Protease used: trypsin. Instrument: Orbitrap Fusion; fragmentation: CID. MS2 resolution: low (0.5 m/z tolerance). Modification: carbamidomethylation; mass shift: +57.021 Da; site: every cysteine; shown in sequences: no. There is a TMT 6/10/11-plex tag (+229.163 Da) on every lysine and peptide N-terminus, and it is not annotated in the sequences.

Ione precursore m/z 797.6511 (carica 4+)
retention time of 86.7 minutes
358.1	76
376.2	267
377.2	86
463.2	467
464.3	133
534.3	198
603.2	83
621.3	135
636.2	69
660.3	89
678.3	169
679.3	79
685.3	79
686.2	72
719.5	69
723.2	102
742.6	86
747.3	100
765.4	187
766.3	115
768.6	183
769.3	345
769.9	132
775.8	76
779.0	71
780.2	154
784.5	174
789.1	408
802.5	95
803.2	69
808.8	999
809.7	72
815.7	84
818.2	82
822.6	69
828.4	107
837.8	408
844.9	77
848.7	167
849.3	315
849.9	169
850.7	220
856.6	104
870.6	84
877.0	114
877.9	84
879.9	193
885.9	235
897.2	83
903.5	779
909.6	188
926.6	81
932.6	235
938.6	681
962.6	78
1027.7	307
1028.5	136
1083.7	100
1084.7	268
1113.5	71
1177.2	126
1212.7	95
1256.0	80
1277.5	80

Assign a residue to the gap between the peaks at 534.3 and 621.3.
The match is serine (S): gap 87.0, residue mass 87.0.

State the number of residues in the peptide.
The peptide has 23 residues.

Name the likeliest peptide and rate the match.
KQEDGEEYVCPMELGQASGSASK
Estimated confidence: 99%

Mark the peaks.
{"376.2": "y1", "463.2": "y2", "534.3": "y3", "621.3": "y4", "678.3": "y5", "765.4": "y6", "719.5": "b8²⁺", "769.3": "b9²⁺", "849.3": "b10²⁺", "1027.7": "b13²⁺", "1256.0": "b18²⁺", "660.3": "y5-H2O", "377.2": "y1 M+1", "464.3": "y2 M+1", "679.3": "y5 M+1", "766.3": "y6 M+1"}